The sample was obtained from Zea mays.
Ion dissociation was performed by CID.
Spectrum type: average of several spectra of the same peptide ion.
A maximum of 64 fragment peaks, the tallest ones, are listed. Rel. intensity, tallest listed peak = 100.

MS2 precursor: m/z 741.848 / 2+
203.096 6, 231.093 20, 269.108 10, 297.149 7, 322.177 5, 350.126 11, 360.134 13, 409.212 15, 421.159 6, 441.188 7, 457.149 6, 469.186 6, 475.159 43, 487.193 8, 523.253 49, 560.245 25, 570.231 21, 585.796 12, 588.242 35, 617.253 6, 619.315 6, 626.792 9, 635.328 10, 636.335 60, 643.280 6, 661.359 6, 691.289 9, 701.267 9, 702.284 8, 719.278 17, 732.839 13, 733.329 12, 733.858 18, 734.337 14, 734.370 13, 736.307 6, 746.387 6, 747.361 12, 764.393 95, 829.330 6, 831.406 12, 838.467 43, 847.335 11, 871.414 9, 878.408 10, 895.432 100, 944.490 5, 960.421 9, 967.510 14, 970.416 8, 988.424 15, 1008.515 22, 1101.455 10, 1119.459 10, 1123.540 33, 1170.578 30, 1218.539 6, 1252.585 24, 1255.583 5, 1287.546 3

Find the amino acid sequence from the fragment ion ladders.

The precursor m/z of 741.848 at charge 2+ translates to a neutral mass of 1481.681 Da.

From a start of water plus a proton (19.018), the y ions read from the C-terminal end:
y2 322.177: +303.159 = possibly F + R
y3 409.212: +87.035 = S
y4 523.253: +114.041 = N
y5 636.335: +113.082 = L/I
y6 764.393: +128.058 = Q
y7 895.432: +131.039 = M
y8 1008.515: +113.083 = L/I
y9 1123.540: +115.025 = D
y10 1252.585: +129.045 = E
Remainder from the last y ion to MH+: 230.10 = possibly E + T, or M + V

The b series is read from the N-terminus and starts from a proton (1.007):
b2 231.093: +230.086 = possibly E + T
b3 360.134: +129.041 = E
b4 475.159: +115.025 = D
b5 588.242: +113.083 = L/I
b6 719.278: +131.036 = M
b7 847.335: +128.057 = Q
b8 960.421: +113.086 = L/I

Putting the steps together: [230.086 Da]EDLMQLNS[303.159 Da]. This is not a full sequence. Each L may be isoleucine.

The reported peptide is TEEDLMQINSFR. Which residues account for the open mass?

TE weighs 230.090, for the gap of 230.086.
FR weighs 303.170, for the gap of 303.159.
Its calculated mass is 1481.682 Da, and the precursor gives 1481.681.

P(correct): 0.99
Fragment ions: 203.10 a2; 231.09 b2; 322.18 y2; 360.13 b3; 409.21 y3; 457.15 b4-H2O; 475.16 b4; 487.19 int(EEDL); 523.25 y4; 560.25 a5; 570.23 b5-H2O; 588.24 b5; 619.32 y5-NH3; 626.79 y10++; 636.34 y5; 691.29 a6; 701.27 b6-H2O; 719.28 b6; 732.84 precursor-H2O++; 733.33 precursor-NH3++; 746.39 y6-H2O; 747.36 y6-NH3; 764.39 y6; 829.33 b7-H2O; 847.34 b7; 878.41 y7-NH3; 895.43 y7; 960.42 b8; 1008.52 y8; 1123.54 y9; 1252.59 y10